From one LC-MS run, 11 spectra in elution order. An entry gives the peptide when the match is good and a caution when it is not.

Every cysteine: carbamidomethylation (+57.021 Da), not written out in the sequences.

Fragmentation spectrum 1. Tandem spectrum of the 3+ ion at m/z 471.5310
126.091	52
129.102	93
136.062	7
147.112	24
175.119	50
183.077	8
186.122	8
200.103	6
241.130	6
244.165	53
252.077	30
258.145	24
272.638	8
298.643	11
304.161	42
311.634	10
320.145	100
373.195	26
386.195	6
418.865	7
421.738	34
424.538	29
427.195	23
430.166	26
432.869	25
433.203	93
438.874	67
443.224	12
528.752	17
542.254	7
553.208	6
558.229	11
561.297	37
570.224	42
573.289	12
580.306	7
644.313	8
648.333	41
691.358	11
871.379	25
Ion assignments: none made
Best candidate: unassigned

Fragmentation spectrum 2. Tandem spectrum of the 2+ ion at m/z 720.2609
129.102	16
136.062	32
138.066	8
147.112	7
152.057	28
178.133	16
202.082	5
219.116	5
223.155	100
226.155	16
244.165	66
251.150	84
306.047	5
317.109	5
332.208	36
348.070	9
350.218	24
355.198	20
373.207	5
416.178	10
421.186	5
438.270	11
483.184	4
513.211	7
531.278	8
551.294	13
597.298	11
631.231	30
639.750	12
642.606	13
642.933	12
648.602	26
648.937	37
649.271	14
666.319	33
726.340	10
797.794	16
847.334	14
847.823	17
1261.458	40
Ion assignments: 244.165 [y_2]; 355.198 [y_3-NH3]; 226.155 [y_2-H2O]; 129.102 [y_1-H2O]; 147.112 [y_1]
Best candidate: KGEM(+15.99)ET(+79.97)ES(+79.97)QPK, 60%

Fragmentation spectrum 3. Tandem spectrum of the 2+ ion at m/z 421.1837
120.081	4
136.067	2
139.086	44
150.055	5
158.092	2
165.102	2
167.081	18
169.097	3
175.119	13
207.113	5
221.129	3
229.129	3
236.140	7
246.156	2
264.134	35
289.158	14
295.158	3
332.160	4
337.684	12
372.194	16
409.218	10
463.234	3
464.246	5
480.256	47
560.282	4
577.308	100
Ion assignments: 577.308 [y_5]; 480.256 [y_4]; 264.134 [b_3-H3PO4]; 167.081 [b_2-H3PO4]; 372.194 [parent-H3PO4++]; 289.158 [y_5++]; 175.119 [y_1]; 337.684 [y_6++]; 409.218 [y_3]; 560.282 [y_5-NH3]; 332.160 [internal-PAY]; 169.097 [internal-PA]; 463.234 [y_4-NH3]; 229.129 [y_2-NH3]; 158.092 [y_1-NH3]; 246.156 [y_2]
Best candidate: S(+79.97)PPAYAR, 99%
Error: -0.3 ppm
From protein: SH2 domain-containing protein 3C (SH2D3C, Q8N5H7)
Protein positions: 63-69

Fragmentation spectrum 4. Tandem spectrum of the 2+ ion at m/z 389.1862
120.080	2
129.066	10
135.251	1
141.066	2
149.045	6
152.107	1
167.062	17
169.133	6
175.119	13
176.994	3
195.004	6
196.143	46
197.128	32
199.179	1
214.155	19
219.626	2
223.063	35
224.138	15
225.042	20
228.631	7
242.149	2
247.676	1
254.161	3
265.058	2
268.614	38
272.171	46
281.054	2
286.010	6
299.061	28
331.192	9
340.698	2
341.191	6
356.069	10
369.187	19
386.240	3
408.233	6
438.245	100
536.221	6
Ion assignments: none made
Best candidate: no reliable match

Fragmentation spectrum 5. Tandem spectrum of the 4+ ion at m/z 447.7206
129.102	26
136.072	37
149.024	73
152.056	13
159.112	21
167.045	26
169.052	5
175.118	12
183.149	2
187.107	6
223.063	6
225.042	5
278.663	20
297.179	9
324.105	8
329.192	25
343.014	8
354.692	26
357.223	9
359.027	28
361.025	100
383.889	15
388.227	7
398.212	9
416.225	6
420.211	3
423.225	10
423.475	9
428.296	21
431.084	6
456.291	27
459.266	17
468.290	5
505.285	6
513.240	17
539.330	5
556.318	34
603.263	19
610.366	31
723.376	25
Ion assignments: none made
Best candidate: no confident match

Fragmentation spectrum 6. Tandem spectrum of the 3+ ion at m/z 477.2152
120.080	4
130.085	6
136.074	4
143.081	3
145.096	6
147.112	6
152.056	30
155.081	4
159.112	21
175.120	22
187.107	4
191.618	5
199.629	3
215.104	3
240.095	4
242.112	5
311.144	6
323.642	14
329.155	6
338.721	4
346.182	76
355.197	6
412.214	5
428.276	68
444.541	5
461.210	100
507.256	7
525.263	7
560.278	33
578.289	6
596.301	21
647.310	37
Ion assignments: 461.210 [y_4]; 346.182 [y_3]; 647.310 [y_6]; 560.278 [y_5]; 175.120 [y_1]; 159.112 [internal-SV-CO]; 329.155 [y_3-NH3]; 355.197 [b_4-H3PO4]; 242.112 [b_3-H3PO4]; 155.081 [b_2-H3PO4]; 187.107 [internal-SV]; 143.081 [internal-AA]; 215.104 [internal-VD]
Best candidate: T(+79.97)ASLTSAASVDGNR, 45%; alternatively TASLTS(+79.97)AASVDGNR, 20%; alternatively TAS(+79.97)LTSAASVDGNR, 20%; alternatively TASLT(+79.97)SAASVDGNR, 10%
From protein: Protein NDRG2 (NDRG2, Q9UN36)
Protein positions: 330-343

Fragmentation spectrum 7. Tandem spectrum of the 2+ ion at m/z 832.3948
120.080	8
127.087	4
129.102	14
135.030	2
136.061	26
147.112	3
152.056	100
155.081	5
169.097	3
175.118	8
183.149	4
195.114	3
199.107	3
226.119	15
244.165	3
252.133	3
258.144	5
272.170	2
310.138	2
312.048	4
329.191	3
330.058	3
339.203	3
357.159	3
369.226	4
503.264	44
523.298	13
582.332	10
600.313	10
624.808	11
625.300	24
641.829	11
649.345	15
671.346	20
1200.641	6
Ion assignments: none made
Best candidate: unidentified

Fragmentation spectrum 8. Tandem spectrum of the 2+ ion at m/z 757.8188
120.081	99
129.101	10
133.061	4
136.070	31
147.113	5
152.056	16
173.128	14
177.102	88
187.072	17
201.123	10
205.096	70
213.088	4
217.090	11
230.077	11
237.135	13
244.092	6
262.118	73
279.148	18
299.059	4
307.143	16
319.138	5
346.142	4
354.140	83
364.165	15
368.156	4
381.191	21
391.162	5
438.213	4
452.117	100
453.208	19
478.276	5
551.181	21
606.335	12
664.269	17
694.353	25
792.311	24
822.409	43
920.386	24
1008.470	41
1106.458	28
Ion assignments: none made
Best candidate: unknown

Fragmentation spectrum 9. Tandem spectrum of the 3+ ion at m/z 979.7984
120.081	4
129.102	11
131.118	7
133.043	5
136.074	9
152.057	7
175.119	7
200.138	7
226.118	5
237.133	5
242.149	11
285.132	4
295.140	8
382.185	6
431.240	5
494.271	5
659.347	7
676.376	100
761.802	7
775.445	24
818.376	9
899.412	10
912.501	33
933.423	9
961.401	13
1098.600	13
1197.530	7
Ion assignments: 676.376 [y_6]; 912.501 [y_8]; 775.445 [y_7]; 1098.600 [y_10]; 242.149 [b_2]; 899.412 [y_23+++]; 136.074 [immonium Y]; 175.119 [y_1]; 659.347 [y_6-NH3]; 382.185 [internal-PFH]; 237.133 [internal-VH]; 226.118 [internal-QP]; 285.132 [internal-FH]; 120.081 [immonium F]
Best candidate: LQPFHS(+79.97)TELEDDAIYSVHVPAGLYR, 50%; alternatively LQPFHST(+79.97)ELEDDAIYSVHVPAGLYR, 25%; alternatively LQPFHSTELEDDAIY(+79.97)SVHVPAGLYR, 10%
From protein: ARF GTPase-activating protein GIT1 (GIT1, Q9Y2X7)
Protein positions: 531-555

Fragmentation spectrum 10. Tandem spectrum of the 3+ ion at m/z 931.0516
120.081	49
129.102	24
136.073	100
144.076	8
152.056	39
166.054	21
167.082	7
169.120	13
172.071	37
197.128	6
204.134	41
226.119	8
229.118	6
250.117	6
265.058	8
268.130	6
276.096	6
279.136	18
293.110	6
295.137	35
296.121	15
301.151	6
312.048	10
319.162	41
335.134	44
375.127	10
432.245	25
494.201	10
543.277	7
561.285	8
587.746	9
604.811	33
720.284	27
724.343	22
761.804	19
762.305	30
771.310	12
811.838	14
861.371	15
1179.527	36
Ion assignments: none made
Best candidate: none found

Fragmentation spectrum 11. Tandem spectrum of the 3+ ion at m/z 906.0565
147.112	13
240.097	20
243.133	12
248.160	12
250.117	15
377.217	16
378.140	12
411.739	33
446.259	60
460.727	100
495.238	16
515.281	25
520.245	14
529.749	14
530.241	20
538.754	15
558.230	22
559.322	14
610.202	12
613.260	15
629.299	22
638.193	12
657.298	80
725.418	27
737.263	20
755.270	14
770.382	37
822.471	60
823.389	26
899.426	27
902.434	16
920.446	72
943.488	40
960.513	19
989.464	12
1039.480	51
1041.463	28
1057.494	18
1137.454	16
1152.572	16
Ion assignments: none made
Best candidate: no reliable match

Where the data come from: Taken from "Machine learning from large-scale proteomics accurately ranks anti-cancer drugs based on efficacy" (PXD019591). The sample derives from Homo sapiens. Proteolytic enzyme: trypsin. Spectra from Q Exactive Plus.